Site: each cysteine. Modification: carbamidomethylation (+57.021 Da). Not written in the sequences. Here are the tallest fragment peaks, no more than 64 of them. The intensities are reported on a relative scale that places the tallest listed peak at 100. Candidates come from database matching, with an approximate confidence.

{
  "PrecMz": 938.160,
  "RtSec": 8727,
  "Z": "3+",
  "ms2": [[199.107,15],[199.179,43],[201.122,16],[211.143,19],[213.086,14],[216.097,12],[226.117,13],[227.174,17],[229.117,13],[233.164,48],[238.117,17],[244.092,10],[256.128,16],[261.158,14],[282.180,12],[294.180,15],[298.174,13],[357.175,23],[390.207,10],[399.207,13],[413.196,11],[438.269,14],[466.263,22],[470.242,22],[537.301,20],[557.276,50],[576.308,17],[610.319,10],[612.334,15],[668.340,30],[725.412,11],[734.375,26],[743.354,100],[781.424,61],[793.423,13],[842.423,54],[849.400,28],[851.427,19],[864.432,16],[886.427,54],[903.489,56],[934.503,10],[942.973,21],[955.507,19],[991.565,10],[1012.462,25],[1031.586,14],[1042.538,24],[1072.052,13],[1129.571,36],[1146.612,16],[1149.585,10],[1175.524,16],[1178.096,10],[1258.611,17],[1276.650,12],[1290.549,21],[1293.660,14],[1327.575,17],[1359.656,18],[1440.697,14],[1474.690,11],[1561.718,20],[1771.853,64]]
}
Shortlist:
- LLDTNIEFHELDLLDKPGLENVFK 90%
Molecular formula: C129H202N30O40
Calculated mass: 2811.4695 Da
Cleavages seen: 7 of 23
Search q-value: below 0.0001
From protein: UDP-glucose 4-epimerase (GALE, A0A671YU19)
Species: Sparus aurata
Order taken from the database: D3-I6, E7-D12, P17-V22, F23-K24
Labelled peaks: a2 199.179; b2 227.174; y2 294.180; internal-NIE 357.175; internal-PGLENV 610.319; y8 903.489; b16(2+) 955.507; y9 1031.586; y18(2+) 1072.052; y10-NH3 1129.571; y10 1146.612; y22(2+) 1293.660; b12 1440.697

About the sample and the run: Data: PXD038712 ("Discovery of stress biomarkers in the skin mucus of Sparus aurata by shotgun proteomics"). The sample was prepared from Sparus aurata. The sample: material: skin mucus; treatment: hypoxia. The proteins had been digested by trypsin. Run on Q Exactive.